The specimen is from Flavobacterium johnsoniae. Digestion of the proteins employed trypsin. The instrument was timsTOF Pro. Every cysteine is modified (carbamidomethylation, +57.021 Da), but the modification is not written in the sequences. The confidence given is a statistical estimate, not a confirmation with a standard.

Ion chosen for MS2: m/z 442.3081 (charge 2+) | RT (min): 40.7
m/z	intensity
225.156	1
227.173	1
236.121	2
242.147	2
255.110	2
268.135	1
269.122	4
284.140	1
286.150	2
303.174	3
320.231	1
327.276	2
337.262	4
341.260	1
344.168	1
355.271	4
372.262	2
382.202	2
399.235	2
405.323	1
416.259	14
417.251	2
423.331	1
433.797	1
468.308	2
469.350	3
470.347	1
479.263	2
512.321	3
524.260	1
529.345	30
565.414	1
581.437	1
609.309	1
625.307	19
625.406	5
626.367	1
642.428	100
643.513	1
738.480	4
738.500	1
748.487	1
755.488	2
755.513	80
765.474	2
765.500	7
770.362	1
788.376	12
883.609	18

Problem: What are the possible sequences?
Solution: KLLLLQR (very high, 99%)

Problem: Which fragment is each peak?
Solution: 227.173 = internal LL; 242.147 = internal LQ; 286.150 = y2-NH3+; 303.174 = y2+; 327.276 = a3+; 337.262 = b3-H2O+; 355.271 = b3+; 399.235 = y3-NH3+; 416.259 = y3+; 433.797 = p-NH3++; 512.321 = y4-NH3+; 529.345 = y4+; 581.437 = b5+; 625.406 = y5-NH3+; 642.428 = y5+; 738.480 = y6-NH3+; 755.513 = y6+; 883.609 = p+

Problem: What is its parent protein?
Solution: Malate synthase (BKM63_09685, A0A1J7CQK2), residues 46 to 52 (shared; other genes: 1).

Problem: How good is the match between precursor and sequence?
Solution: Referenced to the computed m/z of 442.3080, the error is +0.2 ppm.

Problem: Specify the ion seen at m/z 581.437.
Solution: mz=581.437; ion=b5+; description=the first 5 residues (KLLLL), charge 1+